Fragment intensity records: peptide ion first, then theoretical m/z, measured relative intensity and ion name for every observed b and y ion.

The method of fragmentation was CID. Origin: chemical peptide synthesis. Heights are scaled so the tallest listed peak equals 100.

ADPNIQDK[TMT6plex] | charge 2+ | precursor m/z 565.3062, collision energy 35
376.276 = 5 <y1>; 398.167 = 2 <b4>; 472.274 = 100 <y6++>; 491.303 = 9 <y2>; 511.251 = 22 <b5>; 529.788 = 2 <y7++>; 619.361 = 25 <y3>; 639.310 = 5 <b6>
732.445 = 3 <y4>; 754.337 = 2 <b7>

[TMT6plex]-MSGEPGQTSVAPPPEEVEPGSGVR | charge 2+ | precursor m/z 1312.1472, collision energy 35
448.243 = 2 <b2>; 505.264 = 3 <b3>; 572.315 = 22 <y6>; 634.307 = 24 <b4>; 701.358 = 3 <y7>; 788.381 = 3 <b6>; 800.426 = 5 <y8>; 916.440 = 7 <b7>
929.469 = 6 <y9>; 1017.487 = 5 <b8>; 1058.511 = 1 <y10>; 1104.519 = 9 <b9>; 1155.564 = 10 <y11>; 1203.588 = 26 <b10>; 1252.617 = 16 <y12>; 1274.625 = 77 <b11>
1349.670 = 100 <y13>; 1371.678 = 4 <b12>; 1420.707 = 22 <y14>; 1519.775 = 3 <y15>; 1606.807 = 6 <y16>; 1694.826 = 1 <b15>; 1707.855 = 6 <y17>; 1823.868 = 2 <b16>
1922.937 = 2 <b17>; 1989.988 = 16 <y20>

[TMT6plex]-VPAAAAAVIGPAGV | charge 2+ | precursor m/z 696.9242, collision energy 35
329.239 = 7 <b1>; 343.198 = 27 <y4>; 400.219 = 43 <y5>; 426.291 = 4 <b2>; 497.328 = 18 <b3>; 513.303 = 50 <y6>; 568.366 = 21 <b4>; 612.372 = 27 <y7>
639.403 = 100 <b5>; 683.409 = 36 <y8>; 710.440 = 5 <b6>; 754.446 = 5 <y9>; 781.477 = 18 <b7>; 825.483 = 7 <y10>; 880.545 = 46 <b8>; 896.520 = 7 <y11>
967.557 = 39 <y12>; 993.629 = 61 <b9>; 1050.651 = 32 <b10>; 1064.610 = 4 <y13>; 1147.704 = 5 <b11>; 1218.741 = 2 <b12>

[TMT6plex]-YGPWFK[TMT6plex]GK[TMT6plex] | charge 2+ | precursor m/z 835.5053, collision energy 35
376.276 = 13 <y1>; 393.234 = 33 <b1>; 433.297 = 26 <y2>; 450.255 = 26 <b2>; 469.315 = 6 <y4++>; 547.308 = 2 <b3>; 562.355 = 6 <y5++>; 610.881 = 42 <y6++>
619.360 = 21 <b6++>; 639.392 = 100 <y7++>; 647.871 = 17 <b7++>; 733.387 = 20 <b4>; 790.555 = 33 <y3>; 880.456 = 17 <b5>; 937.624 = 31 <y4>; 1123.703 = 10 <y5>
1220.756 = 43 <y6>; 1237.713 = 23 <b6>; 1277.777 = 82 <y7>; 1294.735 = 10 <b7>

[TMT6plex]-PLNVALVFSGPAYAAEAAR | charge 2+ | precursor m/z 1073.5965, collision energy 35
440.307 = 12 <b2>; 517.273 = 2 <y5>; 554.350 = 49 <b3>; 588.310 = 7 <y6>; 605.796 = 2 <y12++>; 653.418 = 44 <b4>; 724.456 = 63 <b5>; 751.373 = 5 <y7>
822.410 = 2 <y8>; 837.540 = 79 <b6>; 919.463 = 23 <y9>; 936.608 = 77 <b7>; 976.485 = 42 <y10>; 1063.517 = 16 <y11>; 1083.676 = 19 <b8>; 1170.708 = 19 <b9>
1210.585 = 100 <y12>; 1227.730 = 9 <b10>; 1309.654 = 56 <y13>; 1395.820 = 5 <b12>; 1422.738 = 37 <y14>; 1493.775 = 53 <y15>; 1558.883 = 5 <b13>; 1592.843 = 14 <y16>
1629.920 = 5 <b14>; 1706.886 = 14 <y17>; 1819.970 = 2 <y18>; 1830.000 = 2 <b16>; 1972.074 = 5 <b18>

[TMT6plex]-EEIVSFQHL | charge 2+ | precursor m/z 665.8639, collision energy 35
269.161 = 15 <y2>; 359.213 = 3 <b1>; 486.761 = 2 <y8++>; 488.255 = 5 <b2>; 544.288 = 7 <y4>; 600.317 = 100 <b8++>; 601.339 = 13 <b3>; 631.320 = 7 <y5>
700.408 = 17 <b4>; 730.388 = 2 <y6>; 787.440 = 13 <b5>; 843.472 = 2 <y7>; 934.508 = 8 <b6>; 972.515 = 2 <y8>; 1062.567 = 63 <b7>